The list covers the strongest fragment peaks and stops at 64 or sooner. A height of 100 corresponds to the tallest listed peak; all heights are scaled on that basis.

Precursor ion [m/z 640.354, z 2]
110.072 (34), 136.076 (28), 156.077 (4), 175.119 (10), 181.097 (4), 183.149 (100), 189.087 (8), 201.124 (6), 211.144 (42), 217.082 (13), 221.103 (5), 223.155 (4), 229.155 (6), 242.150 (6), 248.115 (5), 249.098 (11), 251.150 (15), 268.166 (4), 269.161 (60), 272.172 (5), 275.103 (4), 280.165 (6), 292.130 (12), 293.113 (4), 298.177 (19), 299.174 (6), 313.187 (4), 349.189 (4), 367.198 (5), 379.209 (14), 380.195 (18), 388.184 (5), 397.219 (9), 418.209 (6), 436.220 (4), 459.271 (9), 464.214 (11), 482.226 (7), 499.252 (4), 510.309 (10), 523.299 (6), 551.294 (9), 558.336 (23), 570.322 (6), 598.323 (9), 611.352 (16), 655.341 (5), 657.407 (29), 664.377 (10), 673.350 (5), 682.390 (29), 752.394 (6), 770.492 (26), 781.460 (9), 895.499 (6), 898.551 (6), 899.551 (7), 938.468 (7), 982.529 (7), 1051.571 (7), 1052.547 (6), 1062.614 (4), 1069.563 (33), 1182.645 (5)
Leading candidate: PLSSNVATLQHL
Probability correct: 0.99
Modified residues: none
Elemental formula: C56H94N16O18
Monoisotopic mass: 1278.6932 Da
Bond coverage: 10 of 11
From protein: Suppressor of cytokine signaling 3 (SOCS3, O14543)
Protein positions: 181-192
Protein's organism: Homo sapiens
Measured neutral mass: 1278.693 Da
Order not shown by the fragments: H11-L12
Labelled peaks: a(2) 183.149, y(2) 269.161, b(2) 211.144, imm. H 110.072, y(10) 1069.563, y(6) 682.390, b(3) 298.177, y(3)-17 380.195, y(5) 611.352, y(2)-18 251.150, y(3)-18 379.209, y(6)-18 664.377, y(4) 510.309, b(6) 598.323, y(7) 781.460, y(3) 397.219, y(9) 982.529, b(5)-17 482.226, int. LQ 242.150, y(8) 895.499, b(3)-18 280.165, int. LS 201.124, y(10)-17 1052.547, a(6) 570.322, b(8)-18 752.394, int. SSNV 388.184, b(4)-18 367.198, y(11) 1182.645, b(5) 499.252
Apparently also in the isolation window: SEYQLVVNAVR/2 at m/z 639.35, with y(1) 175.119, b(2) 217.082, y(4) 459.271, y(5) 558.336, y(6) 657.407, y(7) 770.492, y(8) 898.551

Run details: Sampled organism(s): Homo sapiens. Peptides were fragmented with HCD.